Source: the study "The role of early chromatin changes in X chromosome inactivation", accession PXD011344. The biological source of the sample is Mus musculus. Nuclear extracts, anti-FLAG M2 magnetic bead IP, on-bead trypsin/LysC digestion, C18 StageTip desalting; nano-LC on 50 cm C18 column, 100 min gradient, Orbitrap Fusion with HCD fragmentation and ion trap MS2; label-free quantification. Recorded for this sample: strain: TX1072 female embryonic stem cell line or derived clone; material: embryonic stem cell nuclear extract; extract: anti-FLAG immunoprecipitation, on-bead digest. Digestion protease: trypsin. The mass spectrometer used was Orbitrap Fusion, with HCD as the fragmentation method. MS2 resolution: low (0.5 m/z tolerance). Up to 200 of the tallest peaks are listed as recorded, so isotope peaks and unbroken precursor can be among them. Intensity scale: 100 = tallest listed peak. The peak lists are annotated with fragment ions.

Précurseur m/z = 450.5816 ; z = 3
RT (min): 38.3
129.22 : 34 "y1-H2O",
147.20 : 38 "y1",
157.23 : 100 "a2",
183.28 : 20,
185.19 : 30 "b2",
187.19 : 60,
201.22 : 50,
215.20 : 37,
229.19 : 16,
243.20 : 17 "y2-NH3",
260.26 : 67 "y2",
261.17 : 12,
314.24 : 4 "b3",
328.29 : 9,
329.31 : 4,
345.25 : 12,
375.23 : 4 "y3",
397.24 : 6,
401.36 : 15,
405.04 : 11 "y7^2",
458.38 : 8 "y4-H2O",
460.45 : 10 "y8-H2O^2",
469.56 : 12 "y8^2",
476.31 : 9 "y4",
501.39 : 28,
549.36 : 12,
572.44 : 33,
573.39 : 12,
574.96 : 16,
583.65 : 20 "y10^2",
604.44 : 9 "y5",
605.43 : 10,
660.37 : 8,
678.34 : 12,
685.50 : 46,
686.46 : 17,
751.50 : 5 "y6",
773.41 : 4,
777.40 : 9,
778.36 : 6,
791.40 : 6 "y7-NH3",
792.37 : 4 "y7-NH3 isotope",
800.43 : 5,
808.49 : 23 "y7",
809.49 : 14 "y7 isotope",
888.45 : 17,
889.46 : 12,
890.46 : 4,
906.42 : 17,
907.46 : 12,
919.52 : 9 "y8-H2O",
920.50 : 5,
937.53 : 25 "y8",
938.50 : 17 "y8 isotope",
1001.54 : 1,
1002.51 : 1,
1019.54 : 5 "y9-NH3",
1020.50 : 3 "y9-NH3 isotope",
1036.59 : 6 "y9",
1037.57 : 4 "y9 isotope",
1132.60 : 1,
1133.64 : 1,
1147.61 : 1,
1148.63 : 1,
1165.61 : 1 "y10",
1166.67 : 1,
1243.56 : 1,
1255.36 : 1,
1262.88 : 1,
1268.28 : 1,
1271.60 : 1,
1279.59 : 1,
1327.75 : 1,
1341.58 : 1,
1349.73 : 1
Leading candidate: ALEVEGFKTDIK
Probability: 0.99
Modified residues: none
Monoisotopic mass: 1348.7238 Da
Share of listed intensity explained: 48%
Bond coverage: 10 of 11
Organism: Mus musculus
Measured neutral mass: 1348.723 Da
Order taken from the database: A1-L2